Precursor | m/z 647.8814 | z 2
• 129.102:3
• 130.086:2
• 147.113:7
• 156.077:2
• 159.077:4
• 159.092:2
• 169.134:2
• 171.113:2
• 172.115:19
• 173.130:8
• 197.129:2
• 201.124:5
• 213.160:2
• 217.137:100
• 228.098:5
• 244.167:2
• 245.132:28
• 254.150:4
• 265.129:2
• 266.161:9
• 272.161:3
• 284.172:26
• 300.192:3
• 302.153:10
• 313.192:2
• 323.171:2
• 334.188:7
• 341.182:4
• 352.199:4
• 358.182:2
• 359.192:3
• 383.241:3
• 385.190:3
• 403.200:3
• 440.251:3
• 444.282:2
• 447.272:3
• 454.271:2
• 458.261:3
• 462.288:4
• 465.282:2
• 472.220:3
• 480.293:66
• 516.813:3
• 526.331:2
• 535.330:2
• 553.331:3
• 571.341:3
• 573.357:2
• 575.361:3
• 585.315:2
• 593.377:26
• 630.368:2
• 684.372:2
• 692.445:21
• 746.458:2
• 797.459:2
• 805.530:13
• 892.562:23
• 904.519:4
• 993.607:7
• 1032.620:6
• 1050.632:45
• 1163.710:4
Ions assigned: 147.113 [y1 +K] | 284.172 [y2 +H] | 383.241 [y3 +V] | 480.293 [y4 +P] | 593.377 [y5 +L] | 692.445 [y6 +V] | 805.530 [y7 +L] | 892.562 [y8 +S] | 993.607 [y9 +T] | 1050.632 [y10 +G] | 1163.710 [y11 +L] | 245.132 [b2 +ML] | 302.153 [b3 +G] | 403.200 [b4 +T] | 129.102 [y1-H2O] | 130.086 [y1-NH3] | 266.161 [y2-H2O] | 1032.620 [y10-H2O] | 516.813 [y10-H2O++] | 573.357 [y11-H2O++] | 385.190 [b4-H2O] | 472.220 [b5-H2O] | 684.372 [b7-H2O] | 797.459 [b8-H2O] | 217.137 [a2] | 159.077 [int(GT)] | 169.134 [int(PV-CO)] | 171.113 [int(LG)] | 173.130 [int(SL-CO)] | 197.129 [int(PV)] | 201.124 [int(SL)] | 213.160 [int(LV)] | 254.150 [int(LGT-H2O)] | 272.161 [int(LGT)] | 300.192 [int(SLV)] | 334.188 [int(PVH)] | 359.192 [int(LGTS)] | 447.272 [int(LPVH)]
Match: MLGTSLVLPVHK
Est. probability: 99%
Next best: -
Modified residues: none; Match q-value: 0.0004; Protein: UPF0047 protein YjbQ (yjbQ, P0AF49); Peptide ends: one end was not made by the enzyme

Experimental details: The study's record names Escherichia coli and Saccharomyces cerevisiae. Experimental condition: material: recombinant Trx-Pol32 RBM (aa 248-264) fusion protein expressed in E. coli; treatment: in vitro kinase reaction with TAP-tagged Cka2. Peptides were generated by digestion with trypsin. Precursors were fragmented using HCD; instrument: Orbitrap Exploris 480.